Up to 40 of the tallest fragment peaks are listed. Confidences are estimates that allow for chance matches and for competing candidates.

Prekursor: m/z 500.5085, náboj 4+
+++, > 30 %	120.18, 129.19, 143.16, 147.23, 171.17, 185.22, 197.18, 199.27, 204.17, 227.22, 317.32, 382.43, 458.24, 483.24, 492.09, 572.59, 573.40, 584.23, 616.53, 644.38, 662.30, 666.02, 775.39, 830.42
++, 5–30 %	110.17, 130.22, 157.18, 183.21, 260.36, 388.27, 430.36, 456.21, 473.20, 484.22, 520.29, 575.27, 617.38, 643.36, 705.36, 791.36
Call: none found
Observed mass: 1998.005 Da

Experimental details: The sample derives from Salmonella phage SPN3US. The sample: material: cells; medium: M9CA medium with glucose. Enzyme used for proteolysis: trypsin. Instrument of acquisition: Orbitrap Fusion Lumos. Expect fragment mass errors of up to 0.5 m/z.